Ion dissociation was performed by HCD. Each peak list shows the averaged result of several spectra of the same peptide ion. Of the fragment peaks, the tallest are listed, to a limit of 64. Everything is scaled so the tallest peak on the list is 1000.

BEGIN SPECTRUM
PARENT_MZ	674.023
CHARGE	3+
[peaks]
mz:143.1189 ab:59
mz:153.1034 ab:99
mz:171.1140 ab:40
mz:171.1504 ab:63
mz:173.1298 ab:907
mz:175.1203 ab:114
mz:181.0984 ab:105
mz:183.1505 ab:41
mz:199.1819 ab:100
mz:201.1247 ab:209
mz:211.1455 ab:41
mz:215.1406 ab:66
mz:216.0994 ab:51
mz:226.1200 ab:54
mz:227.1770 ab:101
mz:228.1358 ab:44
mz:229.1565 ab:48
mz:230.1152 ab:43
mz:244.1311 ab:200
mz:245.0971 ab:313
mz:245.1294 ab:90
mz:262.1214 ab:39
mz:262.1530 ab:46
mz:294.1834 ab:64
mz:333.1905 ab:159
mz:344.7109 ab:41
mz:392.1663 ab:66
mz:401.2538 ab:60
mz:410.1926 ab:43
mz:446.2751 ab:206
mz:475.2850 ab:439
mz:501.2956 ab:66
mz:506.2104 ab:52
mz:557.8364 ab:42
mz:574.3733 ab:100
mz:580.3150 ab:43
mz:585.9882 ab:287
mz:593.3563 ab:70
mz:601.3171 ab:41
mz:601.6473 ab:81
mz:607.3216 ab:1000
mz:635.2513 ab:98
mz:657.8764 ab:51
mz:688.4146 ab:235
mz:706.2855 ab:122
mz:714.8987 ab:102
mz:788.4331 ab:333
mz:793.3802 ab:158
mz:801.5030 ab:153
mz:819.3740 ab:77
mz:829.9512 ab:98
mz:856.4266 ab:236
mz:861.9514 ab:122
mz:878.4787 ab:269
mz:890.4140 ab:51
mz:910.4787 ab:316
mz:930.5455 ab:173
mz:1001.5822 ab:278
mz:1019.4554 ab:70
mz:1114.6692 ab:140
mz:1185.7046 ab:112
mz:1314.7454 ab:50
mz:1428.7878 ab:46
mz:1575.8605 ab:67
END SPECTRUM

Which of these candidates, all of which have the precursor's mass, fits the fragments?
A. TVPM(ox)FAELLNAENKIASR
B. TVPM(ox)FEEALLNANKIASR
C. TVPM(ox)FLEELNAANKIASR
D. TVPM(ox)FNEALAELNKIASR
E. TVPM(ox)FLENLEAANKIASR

Answer: D (TVPM(ox)FNEALAELNKIASR).

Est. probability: 0.99
Annotation: 173.13 a2, 175.12 y1, 201.12 b2, 228.14 internal LN, 245.10 internal PM(ox), 245.13 y2-NH3, 262.12 internal FN, 262.15 y2, 333.19 y3, 344.71 y6++, 392.17 internal PM(ox)F, 401.25 y7++, 446.28 y4, 501.30 y9++, 506.21 internal PM(ox)FN, 557.84 y10++, 574.37 y5, 593.36 y11++, 607.32 y16+++, 635.25 internal PM(ox)FNE, 657.88 y12++, 688.41 y6, 706.29 internal PM(ox)FNEA, 714.90 y13++, 788.43 y14++, 801.50 y7, 829.95 y15-CH4SO++, 861.95 y15++, 878.48 y16-CH4SO++, 910.48 y16++, 930.55 y8, 1001.58 y9, 1114.67 y10, 1185.70 y11, 1314.75 y12, 1428.79 y13, 1575.86 y14